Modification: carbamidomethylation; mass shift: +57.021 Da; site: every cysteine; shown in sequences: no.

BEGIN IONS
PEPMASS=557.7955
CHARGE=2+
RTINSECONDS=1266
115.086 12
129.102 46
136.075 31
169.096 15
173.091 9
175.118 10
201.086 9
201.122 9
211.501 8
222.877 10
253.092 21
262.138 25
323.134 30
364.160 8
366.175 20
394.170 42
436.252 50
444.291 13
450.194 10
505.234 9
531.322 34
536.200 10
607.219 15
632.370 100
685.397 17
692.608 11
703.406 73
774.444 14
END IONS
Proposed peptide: EGGPAATSGVLR, probability 0.99
Monoisotopic mass: 1113.5778 Da
Backbone bonds with an ion: 7 of 11
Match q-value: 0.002
Observed mass: 1113.576 Da
Residues the ladder does not order: E1-G3, G9-L11
Peak annotations: y1 = 175.118; y4 = 444.291; y5 = 531.322; y6 = 632.370; y7 = 703.406; y8 = 774.444; y9^2 = 436.252; y7-18 = 685.397; b4-18 = 323.134; b5-18 = 394.170; int PA = 169.096; int AT = 173.091

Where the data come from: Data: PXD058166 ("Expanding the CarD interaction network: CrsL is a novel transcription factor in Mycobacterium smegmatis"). Species sampled: Mycolicibacterium smegmatis. Experimental condition: material: cells; genotype: wild type (untagged); time: stationary phase (24 h); medium: Middlebrook 7H9 with 0.2% glycerol and 0.05% Tween 80; extract: anti-FLAG immunoprecipitation eluate. Proteins were proteolysed with trypsin. Setup: Orbitrap Fusion Lumos, HCD.